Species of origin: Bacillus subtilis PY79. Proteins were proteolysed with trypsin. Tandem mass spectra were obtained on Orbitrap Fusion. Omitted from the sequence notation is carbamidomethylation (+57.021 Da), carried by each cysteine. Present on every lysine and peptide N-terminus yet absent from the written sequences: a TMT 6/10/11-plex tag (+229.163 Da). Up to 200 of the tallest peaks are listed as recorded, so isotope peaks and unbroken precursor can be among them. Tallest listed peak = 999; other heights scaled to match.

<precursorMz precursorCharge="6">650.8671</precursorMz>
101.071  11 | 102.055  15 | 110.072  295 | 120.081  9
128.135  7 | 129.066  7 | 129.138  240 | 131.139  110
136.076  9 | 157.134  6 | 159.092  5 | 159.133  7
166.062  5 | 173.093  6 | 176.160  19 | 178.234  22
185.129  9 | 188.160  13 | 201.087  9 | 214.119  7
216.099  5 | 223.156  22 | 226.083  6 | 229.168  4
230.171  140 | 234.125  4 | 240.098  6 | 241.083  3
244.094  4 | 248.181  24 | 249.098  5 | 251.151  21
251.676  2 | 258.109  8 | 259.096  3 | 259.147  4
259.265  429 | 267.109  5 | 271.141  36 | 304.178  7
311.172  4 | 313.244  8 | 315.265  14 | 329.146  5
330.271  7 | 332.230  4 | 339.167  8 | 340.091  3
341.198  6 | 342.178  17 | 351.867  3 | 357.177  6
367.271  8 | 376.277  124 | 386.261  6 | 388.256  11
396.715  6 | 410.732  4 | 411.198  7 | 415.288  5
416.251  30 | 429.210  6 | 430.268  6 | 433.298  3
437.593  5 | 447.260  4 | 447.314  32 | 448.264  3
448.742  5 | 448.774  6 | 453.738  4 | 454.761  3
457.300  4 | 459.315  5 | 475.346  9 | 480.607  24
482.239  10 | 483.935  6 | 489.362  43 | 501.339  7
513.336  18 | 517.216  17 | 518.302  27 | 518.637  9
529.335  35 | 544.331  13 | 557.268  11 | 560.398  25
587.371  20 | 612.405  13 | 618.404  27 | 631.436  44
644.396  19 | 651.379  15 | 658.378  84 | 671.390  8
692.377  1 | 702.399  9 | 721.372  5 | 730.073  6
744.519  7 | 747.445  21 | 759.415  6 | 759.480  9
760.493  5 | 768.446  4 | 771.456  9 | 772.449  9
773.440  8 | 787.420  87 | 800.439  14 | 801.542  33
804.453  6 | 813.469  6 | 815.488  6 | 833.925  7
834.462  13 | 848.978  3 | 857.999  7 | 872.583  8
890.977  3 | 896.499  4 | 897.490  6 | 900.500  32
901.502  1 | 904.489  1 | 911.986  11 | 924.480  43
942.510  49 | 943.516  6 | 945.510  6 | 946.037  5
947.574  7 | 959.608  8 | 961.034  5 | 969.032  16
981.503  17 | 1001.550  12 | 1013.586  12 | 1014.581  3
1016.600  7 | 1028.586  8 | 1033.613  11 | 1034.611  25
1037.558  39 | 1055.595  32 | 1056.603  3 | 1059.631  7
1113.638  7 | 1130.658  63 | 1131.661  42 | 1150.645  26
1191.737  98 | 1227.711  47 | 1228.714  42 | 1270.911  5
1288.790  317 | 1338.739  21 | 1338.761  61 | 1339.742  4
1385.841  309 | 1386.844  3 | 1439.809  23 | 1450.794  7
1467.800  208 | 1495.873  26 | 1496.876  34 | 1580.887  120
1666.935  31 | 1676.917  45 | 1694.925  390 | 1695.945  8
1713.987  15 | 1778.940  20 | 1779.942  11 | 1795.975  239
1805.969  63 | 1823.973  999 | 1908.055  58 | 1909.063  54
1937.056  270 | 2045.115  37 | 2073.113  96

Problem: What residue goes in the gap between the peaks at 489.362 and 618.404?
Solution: Gap 129.042: glutamate (E), residue mass 129.043.

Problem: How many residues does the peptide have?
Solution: Its length is 25 residues.

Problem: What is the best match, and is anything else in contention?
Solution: WLEEHGKEINEIHIAEQPPSKEELK, 99%

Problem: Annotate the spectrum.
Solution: b11 at 1823.973 | b10 at 1694.925 | y7 at 1288.790 | y8 at 1385.841 | imm H at 110.072 | b12 at 1937.056 | reporter at 129.138 | a11 at 1795.975 | b8 at 1467.800 | intact tag at 230.171 | y1 at 376.277 | b9 at 1580.887 | reporter at 131.139 | y6 at 1191.737 | b4 at 787.420 | b3 at 658.378 | b11-18 at 1805.969 | b7 at 1338.761 | a12 at 1909.063 | b10-18 at 1676.917 | b5 at 924.480 | y2 at 489.362 | b13^2+ at 1037.558 | b2 at 529.335 | y9-17 at 1496.876 | a10 at 1666.935 | b1 at 416.251 | y3 at 618.404 | a8 at 1439.809 | IH-28 internal at 223.156 | y4 at 747.445 | IH internal at 251.151 | y6-18^2+ at 587.371 | b6 at 981.503 | b12^2+ at 969.032 | y11 at 1713.987 | imm E at 102.055 | PSKEE internal at 800.439 | GKE internal at 544.331 | a1 at 388.256 | imm Q at 101.071 | AE internal at 201.087 | IA internal at 185.129 | EQ internal at 258.109 | EIN-18 internal at 339.167 | PSKE internal at 671.390 | reporter at 128.135 | a2 at 501.339 | NE-18 internal at 226.083 | PPSKEE internal at 897.490 | y7^3+ at 430.268 | IA-28 internal at 157.134 | EQ-18 internal at 240.098 | y10-17^2+ at 813.469 | EIN internal at 357.177 | AE-28 internal at 173.093 | imm W at 159.092 | NE-28 internal at 216.099 | EH internal at 267.109 | GK internal at 415.288 | AEQ internal at 329.146 | EH-18 internal at 249.098 | PPSKE internal at 768.446 | NE internal at 244.094 | b5-18^2+ at 453.738 | y8 13C at 1386.844 | y11-17^2+ at 848.978